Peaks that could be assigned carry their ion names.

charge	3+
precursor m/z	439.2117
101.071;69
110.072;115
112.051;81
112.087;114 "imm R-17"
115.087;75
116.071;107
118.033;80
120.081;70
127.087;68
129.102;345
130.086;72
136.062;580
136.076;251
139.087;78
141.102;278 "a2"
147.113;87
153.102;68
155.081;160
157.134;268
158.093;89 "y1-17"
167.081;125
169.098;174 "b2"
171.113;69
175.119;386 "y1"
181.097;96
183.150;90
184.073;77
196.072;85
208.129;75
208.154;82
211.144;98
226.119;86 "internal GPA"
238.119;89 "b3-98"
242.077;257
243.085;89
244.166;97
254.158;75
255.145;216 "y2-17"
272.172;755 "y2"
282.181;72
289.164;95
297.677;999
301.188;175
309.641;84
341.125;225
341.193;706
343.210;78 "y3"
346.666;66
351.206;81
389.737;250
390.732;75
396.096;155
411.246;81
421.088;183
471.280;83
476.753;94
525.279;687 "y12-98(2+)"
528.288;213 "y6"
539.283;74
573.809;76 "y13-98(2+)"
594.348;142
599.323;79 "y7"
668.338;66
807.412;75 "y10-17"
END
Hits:
  APS(ph)RGPAAGGAAPR	0.99
Mods: phosphorylation on S3; Matched intensity: 31%; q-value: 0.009; Protein: Phospholipid metabolism enzyme regulator (NCU08961, V5IMV5); Protein's organism: Neurospora crassa; Observed mass: 1314.613 Da

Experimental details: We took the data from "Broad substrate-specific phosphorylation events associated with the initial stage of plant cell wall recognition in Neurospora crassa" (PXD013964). organism=Neurospora crassa. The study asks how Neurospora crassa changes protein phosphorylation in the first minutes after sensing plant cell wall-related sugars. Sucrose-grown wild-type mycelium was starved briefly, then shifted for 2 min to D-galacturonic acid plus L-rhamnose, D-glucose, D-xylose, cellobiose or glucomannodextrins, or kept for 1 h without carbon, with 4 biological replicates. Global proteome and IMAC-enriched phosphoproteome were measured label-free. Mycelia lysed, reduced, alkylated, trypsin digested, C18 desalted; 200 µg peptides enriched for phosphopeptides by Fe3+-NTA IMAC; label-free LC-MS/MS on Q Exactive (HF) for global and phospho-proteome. The proteins underwent trypsin digestion.